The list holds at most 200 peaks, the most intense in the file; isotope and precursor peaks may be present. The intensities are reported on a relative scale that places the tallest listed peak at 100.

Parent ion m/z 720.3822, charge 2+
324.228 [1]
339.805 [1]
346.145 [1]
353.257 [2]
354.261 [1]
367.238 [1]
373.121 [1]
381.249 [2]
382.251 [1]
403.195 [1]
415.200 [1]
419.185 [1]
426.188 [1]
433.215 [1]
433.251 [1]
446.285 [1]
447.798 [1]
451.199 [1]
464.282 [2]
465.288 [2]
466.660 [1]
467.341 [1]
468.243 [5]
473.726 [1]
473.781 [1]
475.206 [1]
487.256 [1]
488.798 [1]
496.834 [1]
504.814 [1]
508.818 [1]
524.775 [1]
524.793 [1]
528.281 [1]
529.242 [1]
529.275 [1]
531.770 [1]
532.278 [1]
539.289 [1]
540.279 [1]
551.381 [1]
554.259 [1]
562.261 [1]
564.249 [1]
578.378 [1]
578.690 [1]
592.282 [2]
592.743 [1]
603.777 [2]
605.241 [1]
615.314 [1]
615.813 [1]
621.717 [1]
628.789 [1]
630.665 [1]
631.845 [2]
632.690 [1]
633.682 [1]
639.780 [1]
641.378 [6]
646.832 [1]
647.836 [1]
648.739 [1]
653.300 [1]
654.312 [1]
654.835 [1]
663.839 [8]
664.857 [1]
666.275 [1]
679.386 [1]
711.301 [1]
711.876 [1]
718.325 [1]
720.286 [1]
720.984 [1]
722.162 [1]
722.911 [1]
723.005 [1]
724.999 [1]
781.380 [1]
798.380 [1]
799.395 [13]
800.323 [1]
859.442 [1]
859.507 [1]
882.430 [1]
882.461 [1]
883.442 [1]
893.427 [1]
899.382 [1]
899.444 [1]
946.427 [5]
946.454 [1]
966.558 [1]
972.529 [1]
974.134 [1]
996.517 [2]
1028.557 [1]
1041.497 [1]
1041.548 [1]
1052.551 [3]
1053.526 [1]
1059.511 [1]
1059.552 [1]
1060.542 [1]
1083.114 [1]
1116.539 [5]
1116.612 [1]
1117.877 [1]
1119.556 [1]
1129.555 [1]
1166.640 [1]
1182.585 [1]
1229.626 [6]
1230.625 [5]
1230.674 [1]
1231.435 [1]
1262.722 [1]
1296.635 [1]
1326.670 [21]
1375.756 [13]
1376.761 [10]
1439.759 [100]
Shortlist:
1) LPIGLM(ox)PYASYAK, probability 0.99
PTMs: oxidation on M6
Elemental formula: C68H106N14O18S
Backbone bonds with an ion: 9 of 12
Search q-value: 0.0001
Source protein: TonB dependent receptor (CCNA_02743, A0A0H3C9W4)
Species: Caulobacter vibrioides
Precursor neutral mass: 1438.750 Da
Order not shown by the fragments: P7-Y8, Y11-K13
Annotated peaks:
- 468.24: y4
- 539.29: y5 +A
- 799.40: y7 +PY
- 946.43: y8 +M(ox)
- 473.73: y8^2
- 1059.51: y9 +L
- 1116.54: y10 +G
- 1229.63: y11 +I
- 615.31: y11^2
- 1326.67: y12 +P
- 663.84: y12^2
- 324.23: b3 +LPI
- 381.25: b4 +G
- 641.38: b6 +LM(ox)
- 972.53: b9 +PYA
- 1059.55: b10 +S
- 781.38: y7-H2O
- 882.43: y8-CH4SO
- 1041.50: y9-H2O
- 631.85: y12-CH4SO^2
- 654.84: y12-H2O^2
- 1041.55: b10-H2O
- 711.88: precursor-NH3^2
- 1439.76: precursor
- 415.20: int. GLM(ox)P
- 528.28: int. PIGLM(ox)
- 615.81: y11^2 M+1
- 1230.63: y11 M+1

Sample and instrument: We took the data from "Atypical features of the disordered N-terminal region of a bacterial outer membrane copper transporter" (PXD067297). Derived from Caulobacter vibrioides NA1000. Conditions of this sample: strain: NA1000; medium: PYE. For digestion, trypsin was used. The instrument used was timsTOF Pro.